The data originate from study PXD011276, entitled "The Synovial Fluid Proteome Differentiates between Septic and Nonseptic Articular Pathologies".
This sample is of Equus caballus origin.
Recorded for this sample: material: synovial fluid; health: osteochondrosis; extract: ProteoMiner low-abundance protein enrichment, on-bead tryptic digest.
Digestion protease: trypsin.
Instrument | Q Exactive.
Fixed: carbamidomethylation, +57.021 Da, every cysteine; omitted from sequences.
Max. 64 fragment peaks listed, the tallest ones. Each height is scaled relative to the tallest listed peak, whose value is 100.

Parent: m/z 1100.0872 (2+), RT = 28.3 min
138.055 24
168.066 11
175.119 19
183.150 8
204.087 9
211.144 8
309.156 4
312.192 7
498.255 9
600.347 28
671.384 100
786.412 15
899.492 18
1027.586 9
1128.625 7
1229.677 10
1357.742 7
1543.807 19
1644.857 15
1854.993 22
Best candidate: ESKPLTGEQTTKLDAPTNLR (prob. 0.99)
Monoisotopic mass: 2198.1543 Da; Explained intensity: 84%; Bond coverage: 11 of 19; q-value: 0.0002; Order taken from the database: E1-K3, P4-L5, G7-E8, P16-L19
Peak identities:
175.119  y1
183.150  internal PL-CO
211.144  internal PL
312.192  internal PLT
498.255  internal PLTGE
600.347  y5
671.384  y6
786.412  y7
899.492  y8
1027.586  y9
1229.677  y11
1357.742  y12
1543.807  y14
1644.857  y15
1854.993  y17